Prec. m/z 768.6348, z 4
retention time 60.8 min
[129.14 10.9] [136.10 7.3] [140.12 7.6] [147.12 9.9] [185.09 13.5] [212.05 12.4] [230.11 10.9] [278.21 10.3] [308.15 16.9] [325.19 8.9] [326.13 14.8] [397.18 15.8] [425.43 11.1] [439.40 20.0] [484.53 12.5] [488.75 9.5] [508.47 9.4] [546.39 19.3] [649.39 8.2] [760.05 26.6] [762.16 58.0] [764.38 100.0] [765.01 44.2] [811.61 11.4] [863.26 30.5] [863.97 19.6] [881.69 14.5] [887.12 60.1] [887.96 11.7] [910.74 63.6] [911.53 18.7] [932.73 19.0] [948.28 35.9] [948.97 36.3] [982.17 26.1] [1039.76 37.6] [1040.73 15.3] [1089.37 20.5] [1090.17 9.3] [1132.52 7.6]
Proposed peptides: {"QTLAATDGHVDVNQVPETLDRQYELMK": "99%"}
Modified residues: none
Chemical formula: C131H211N37O46S
Calculated monoisotopic mass: 3070.5030 Da
Mass error: +2.3 ppm
Explained intensity: 64%
Bond coverage: 11 of 26
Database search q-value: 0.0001
From protein: Microtubule-actin cross-linking factor 1, isoforms 1/2/3/4 (Macf1, Q9QXZ0)
Residues: 3749-3775
Organism: Mus musculus
Order not shown by the fragments: Q1-T2, T6-H9, D11-V12, N13-V15, P16-D20, R21-L25
Peak annotations: 129.14: y1-18, 136.10: imm(Y), 147.12: y1, 212.05: b2-18, 230.11: b2, 278.21: y2, 325.19: b3-18, 326.13: b3-17, 397.18: b4-17, 484.53: y7^2+, 762.16: y12^2+, 764.38: parent-18^4+, 811.61: y13^2+ or y6, 863.26: y22^3+, 887.12: y23^3+, 910.74: y24^3+, 932.73: y15^2+, 948.28: y25^3+, 982.17: y16^2+ or y26^3+, 1039.76: y17^2+, 1089.37: y18^2+

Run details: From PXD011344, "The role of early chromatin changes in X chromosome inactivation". Source organism: Mus musculus. The sample: strain: TX1072 female embryonic stem cell line or derived clone; material: embryonic stem cell nuclear extract; extract: anti-FLAG immunoprecipitation, on-bead digest. Digestion: trypsin. MS instrument: Orbitrap Fusion | fragmentation: HCD. MS2 resolution: low (0.5 m/z tolerance).